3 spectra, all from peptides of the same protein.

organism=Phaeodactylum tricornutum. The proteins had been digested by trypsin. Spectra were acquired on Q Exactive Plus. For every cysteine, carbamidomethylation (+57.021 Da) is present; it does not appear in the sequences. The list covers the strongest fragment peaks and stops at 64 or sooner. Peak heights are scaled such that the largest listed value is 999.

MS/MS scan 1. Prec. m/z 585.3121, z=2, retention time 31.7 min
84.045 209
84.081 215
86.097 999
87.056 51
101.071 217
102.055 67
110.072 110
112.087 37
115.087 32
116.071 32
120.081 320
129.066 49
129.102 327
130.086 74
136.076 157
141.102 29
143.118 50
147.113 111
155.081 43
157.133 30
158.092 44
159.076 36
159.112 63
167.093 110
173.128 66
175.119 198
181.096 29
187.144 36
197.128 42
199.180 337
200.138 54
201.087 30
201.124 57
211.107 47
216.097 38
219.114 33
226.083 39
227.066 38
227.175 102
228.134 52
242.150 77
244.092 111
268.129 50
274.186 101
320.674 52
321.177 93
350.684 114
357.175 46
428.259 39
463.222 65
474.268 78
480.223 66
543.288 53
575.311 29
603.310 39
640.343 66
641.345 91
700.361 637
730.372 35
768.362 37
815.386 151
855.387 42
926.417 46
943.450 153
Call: LLQDPEAEVR - 99%
Peaks accounted for: Imm-E-H2O at 84.05 | Imm-L/I at 86.10 | Imm-Q at 101.07 | Imm-E at 102.06 | Imm-R-NH3 at 112.09 | y(1)-NH3 at 158.09 | y(1) at 175.12 | a(2) at 199.18 | EA internal at 201.09 | QD-CO internal at 216.10 | b(2) at 227.18 | LQ internal at 242.15 | QD internal at 244.09 | y(2) at 274.19 | y(6)^2+ at 350.68 | LQD internal at 357.18 | y(8)-H2O^2+ at 463.22 | y(4) at 474.27 | y(5) at 603.31 | y(6) at 700.36 | y(7) at 815.39 | y(8)-NH3 at 926.42 | y(8) at 943.45

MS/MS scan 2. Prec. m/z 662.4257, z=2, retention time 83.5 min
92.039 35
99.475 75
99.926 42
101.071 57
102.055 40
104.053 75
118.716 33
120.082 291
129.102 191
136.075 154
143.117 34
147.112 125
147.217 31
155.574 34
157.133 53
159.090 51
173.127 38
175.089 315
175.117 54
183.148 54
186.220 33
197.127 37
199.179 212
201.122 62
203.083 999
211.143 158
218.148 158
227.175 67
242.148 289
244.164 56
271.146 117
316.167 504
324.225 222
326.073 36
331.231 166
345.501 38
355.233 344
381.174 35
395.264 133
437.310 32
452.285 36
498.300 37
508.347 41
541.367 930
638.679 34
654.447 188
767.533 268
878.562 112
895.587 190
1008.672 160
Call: MAIIQLIPLLAK - 99%
Peaks accounted for: Imm-Q at 101.07 | Imm-M at 104.05 | y(1)-H2O at 129.10 | y(1) at 147.11 | a(2) at 175.09 | IP-CO internal at 183.15 | II-CO internal at 199.18 | y(2)-NH3 at 201.12 | b(2) at 203.08 | IP internal at 211.14 | y(2) at 218.15 | II internal at 227.18 | IQ internal at 242.15 | b(3) at 316.17 | LIP internal at 324.23 | y(3) at 331.23 | IIQ internal at 355.23 | PLLA internal at 395.26 | LIPL internal at 437.31 | QLIP internal at 452.29 | y(5) at 541.37 | y(6) at 654.45 | y(7) at 767.53 | y(8)-NH3 at 878.56 | y(8) at 895.59 | y(9) at 1008.67

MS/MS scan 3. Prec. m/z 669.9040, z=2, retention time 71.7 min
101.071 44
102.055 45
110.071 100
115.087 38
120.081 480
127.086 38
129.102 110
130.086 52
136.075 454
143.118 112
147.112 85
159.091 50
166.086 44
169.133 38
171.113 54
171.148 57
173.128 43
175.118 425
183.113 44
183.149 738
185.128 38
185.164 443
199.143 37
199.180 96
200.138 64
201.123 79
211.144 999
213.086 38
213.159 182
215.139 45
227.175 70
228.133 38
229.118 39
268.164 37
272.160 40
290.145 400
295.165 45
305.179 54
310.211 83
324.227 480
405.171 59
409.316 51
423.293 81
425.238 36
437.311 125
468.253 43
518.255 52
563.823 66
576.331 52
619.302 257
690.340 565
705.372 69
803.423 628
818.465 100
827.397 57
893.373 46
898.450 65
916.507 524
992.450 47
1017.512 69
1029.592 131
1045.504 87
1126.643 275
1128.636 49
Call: VLPLILATIDDR - 99%
Peaks accounted for: y(1) at 175.12 | LP-CO internal at 183.15 | LA internal at 185.13 | a(2) at 185.16 | LI-CO internal at 199.18 | ID-CO internal at 201.12 | LP internal at 211.14 | b(2) at 213.16 | TI internal at 215.14 | LI internal at 227.18 | ID internal at 229.12 | y(2) at 290.15 | b(3) at 310.21 | LPL internal at 324.23 | y(3) at 405.17 | b(4) at 423.29 | LPLI internal at 437.31 | y(4) at 518.26 | y(10)^2+ at 563.82 | y(5) at 619.30 | y(6) at 690.34 | y(7) at 803.42 | y(8) at 916.51 | y(9) at 1029.59 | y(10) at 1126.64

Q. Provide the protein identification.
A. Phosphatase PP2A regulatory subunit A/Splicing factor 3B subunit 1-like HEAT repeat domain-containing protein (PHATRDRAFT_30334, B7GAI2).

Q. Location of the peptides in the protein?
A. VLPLILATIDDR (290-301), LLQDPEAEVR (337-346), MAIIQLIPLLAK (468-479).

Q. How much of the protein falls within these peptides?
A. The covered part amounts to 34 of 645 residues (5%).